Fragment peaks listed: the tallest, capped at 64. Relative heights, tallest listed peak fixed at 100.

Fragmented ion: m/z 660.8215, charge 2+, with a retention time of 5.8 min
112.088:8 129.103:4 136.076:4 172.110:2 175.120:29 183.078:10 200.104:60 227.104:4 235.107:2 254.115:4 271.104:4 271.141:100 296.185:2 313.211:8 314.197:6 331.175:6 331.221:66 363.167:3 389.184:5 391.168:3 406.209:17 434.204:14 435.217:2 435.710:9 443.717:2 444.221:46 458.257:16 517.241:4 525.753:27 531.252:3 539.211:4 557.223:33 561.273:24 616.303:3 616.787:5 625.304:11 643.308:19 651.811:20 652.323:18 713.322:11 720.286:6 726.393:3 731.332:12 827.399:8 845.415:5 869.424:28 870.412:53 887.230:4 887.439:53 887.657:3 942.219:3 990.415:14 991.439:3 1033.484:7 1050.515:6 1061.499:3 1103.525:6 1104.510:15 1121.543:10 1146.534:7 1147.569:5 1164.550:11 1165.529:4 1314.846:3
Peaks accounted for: 112.088 -> R-NH3 immonium | 136.076 -> Y immonium | 172.110 -> a2 | 175.120 -> y1 | 183.078 -> b2-NH3 | 200.104 -> b2 | 227.104 -> int(PE) | 235.107 -> int(AY) | 254.115 -> b3-NH3 | 271.141 -> b3 | 313.211 -> y2-H2O | 314.197 -> y2-NH3 | 331.175 -> y6 2+ | 331.221 -> y2 | 363.167 -> int(QAY) | 406.209 -> a4 | 434.204 -> b4 | 435.217 -> y8-H2O 2+ | 435.710 -> y8-NH3 2+ | 444.221 -> y8 2+ | 517.241 -> y9-NH3 2+ | 525.753 -> y9 2+ | 531.252 -> b5 | 557.223 -> int(PEGSAD) | 561.273 -> y10 2+ | 616.303 -> y11-H2O 2+ | 616.787 -> y11-NH3 2+ | 625.304 -> y11 2+ | 651.811 -> prec-H2O 2+ | 869.424 -> y8-H2O | 870.412 -> y8-NH3 | 887.439 -> y8 | 990.415 -> b10 | 1033.484 -> y9-NH3 | 1050.515 -> y9 | 1103.525 -> y10-H2O | 1104.510 -> y10-NH3 | 1121.543 -> y10 | 1146.534 -> b11
Proposed sequence: AQAYPEGSADRR
ID confidence: 0.99
Other contenders: none in contention
Chemical formula: C54H85N19O20 | Theoretical neutral mass: 1319.6218 Da | Bonds covered: 8 of 11 | Source protein: GDP-mannose 4,6-dehydratase (gmd, A0A8S0WKS7) | Protein's organism: Acididesulfobacillus acetoxydans | Observed mass: 1319.628 Da | Order not shown by the fragments: G7-D10

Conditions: Species sampled: Acididesulfobacillus acetoxydans. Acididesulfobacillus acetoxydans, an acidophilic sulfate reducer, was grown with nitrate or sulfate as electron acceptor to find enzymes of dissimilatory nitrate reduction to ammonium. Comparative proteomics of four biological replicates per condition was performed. Experimental condition: strain: DSM 29876; material: cells; medium: anoxic basal medium with glycerol and yeast extract; time: mid-exponential phase; treatment: nitrate as electron acceptor (20 mM nitrate). Protease for the digest: trypsin. Spectra were acquired by HCD fragmentation; the instrument was Orbitrap Exploris 480.